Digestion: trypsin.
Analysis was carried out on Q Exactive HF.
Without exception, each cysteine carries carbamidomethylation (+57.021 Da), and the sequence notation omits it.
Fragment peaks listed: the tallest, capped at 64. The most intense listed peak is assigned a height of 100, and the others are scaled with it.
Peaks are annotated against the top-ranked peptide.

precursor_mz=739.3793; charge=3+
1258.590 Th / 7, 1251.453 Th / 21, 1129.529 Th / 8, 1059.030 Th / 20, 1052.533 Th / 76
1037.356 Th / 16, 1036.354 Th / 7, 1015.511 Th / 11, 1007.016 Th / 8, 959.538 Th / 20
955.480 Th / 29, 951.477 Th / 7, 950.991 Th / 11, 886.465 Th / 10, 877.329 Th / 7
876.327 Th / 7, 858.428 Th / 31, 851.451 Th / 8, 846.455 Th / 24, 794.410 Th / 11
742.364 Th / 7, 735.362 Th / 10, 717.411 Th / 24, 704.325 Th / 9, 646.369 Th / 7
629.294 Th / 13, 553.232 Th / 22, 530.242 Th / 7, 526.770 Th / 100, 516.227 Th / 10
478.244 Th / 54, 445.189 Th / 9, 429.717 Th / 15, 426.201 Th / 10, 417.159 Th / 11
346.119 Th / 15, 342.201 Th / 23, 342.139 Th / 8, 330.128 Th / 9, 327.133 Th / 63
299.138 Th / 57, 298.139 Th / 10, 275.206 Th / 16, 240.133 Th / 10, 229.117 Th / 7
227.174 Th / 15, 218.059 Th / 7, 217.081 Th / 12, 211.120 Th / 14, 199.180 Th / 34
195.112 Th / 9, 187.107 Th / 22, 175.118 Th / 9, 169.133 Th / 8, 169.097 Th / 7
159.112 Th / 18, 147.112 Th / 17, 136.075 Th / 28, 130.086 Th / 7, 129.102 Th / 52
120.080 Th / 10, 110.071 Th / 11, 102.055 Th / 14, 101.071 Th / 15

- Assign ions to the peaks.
  101.071	imm(Q)
102.055	imm(E)
129.102	y1-H2O
130.086	y1-NH3
147.112	y1
159.112	a2
169.097	b2-H2O
187.107	b2
275.206	y2
298.139	b3-H2O
330.128	internal EEA
417.159	internal SEEA
445.189	b4
516.227	b5
629.294	b11 2+
646.369	y5
717.411	y6
794.410	y13 2+
846.455	y7
886.465	y15 2+
950.991	y16 2+
959.538	y8
1015.511	y17 2+
1059.030	y18 2+
1129.529	b10

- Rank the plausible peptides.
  {"VSEEAIKQDEQLEAEIEKK": "secure, 99%"}

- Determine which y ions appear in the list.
  y1, y2, y5, y6, y7, y8, y13, y15, y16, y17 and y18.

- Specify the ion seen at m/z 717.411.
  mz=717.411; ion=y6; description=the last 6 residues (AEIEKK), charge 1+